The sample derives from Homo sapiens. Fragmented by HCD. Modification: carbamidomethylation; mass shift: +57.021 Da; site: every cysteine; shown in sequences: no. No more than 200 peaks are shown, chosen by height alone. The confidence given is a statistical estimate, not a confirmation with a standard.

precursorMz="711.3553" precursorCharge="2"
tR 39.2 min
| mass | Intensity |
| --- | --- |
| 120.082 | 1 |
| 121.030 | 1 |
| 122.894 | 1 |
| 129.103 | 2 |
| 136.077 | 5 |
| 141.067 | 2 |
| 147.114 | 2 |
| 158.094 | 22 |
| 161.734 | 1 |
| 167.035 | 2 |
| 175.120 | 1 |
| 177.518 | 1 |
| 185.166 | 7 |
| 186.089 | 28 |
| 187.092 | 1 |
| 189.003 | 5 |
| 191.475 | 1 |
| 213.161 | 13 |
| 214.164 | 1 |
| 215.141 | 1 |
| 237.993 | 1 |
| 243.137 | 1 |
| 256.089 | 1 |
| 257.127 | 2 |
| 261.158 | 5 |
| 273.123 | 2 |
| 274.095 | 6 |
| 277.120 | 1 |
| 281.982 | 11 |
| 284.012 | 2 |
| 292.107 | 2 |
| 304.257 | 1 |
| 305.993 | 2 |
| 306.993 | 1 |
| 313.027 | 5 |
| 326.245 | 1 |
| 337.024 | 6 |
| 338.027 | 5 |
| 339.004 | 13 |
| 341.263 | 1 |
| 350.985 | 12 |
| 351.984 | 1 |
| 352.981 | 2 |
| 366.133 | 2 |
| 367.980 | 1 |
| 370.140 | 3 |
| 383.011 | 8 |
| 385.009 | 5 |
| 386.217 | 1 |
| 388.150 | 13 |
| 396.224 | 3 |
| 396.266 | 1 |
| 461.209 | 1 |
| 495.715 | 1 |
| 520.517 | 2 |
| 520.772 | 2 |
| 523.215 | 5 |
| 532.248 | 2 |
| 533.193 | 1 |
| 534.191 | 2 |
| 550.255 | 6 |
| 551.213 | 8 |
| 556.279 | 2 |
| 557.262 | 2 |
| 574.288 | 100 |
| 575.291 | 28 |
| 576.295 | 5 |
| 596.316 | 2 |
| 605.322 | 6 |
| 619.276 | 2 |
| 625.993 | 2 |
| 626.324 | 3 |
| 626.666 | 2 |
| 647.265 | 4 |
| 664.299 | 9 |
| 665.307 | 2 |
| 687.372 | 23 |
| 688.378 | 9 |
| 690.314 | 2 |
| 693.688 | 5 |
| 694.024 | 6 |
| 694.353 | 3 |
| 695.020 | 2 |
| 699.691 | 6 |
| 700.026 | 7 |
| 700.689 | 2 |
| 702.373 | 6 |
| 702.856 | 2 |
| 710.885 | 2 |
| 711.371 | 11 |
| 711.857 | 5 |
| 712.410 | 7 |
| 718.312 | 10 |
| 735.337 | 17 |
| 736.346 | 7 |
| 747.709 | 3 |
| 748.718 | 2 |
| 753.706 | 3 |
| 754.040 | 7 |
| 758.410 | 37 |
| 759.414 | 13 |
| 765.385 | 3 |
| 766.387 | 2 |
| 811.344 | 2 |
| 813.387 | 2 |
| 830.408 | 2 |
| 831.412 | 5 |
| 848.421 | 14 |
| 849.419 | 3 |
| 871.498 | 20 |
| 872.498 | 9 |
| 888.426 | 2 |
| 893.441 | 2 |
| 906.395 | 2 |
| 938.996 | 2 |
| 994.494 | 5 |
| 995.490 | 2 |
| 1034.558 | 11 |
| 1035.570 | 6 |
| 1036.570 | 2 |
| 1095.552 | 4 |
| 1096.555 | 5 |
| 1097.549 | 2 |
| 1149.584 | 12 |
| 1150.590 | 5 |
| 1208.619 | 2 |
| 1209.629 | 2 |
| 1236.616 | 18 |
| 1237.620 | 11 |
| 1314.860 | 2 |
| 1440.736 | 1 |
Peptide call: NASDYLAIPSENK - firm
Molecular formula: C61H96N16O23 | Monoisotopic mass: 1420.6834 Da | Mass error: +8.9 ppm | Share of listed intensity explained: 62% | Backbone bonds with an ion: 9 of 12 | Protein match: Sodium channel regulatory subunit beta-3 (SCN3B, Q9NY72) | Neutral mass: 1420.696 Da | Order not shown by the fragments: N1-A2, P9-E11
Identified fragments:
y1 147.11
y2 261.16
y5 574.29
y6 687.37
y7 758.41
y8 871.50
y9 1034.56
y10 1149.58
y11 1236.62
b2 186.09
b3 273.12
b4 388.15
b5 551.21
b6 664.30
b7 735.34
b8 848.42
y1-H2O 129.10
y5-H2O 556.28
y5-NH3 557.26
b4-H2O 370.14
b5-NH3 534.19
b6-NH3 647.27
b7-NH3 718.31
b8-H2O 830.41
a2 158.09
a5 523.22
SDY internal 366.13
immonium Y 136.08
b2 iso1 187.09
y5 iso1 575.29
y5 iso2 576.30
b6 iso1 665.31
y6 iso1 688.38
b7 iso1 736.35
y7 iso1 759.41
b8 iso1 849.42
y8 iso1 872.50
y9 iso1 1035.57
y9 iso2 1036.57
y10 iso1 1150.59
y11 iso1 1237.62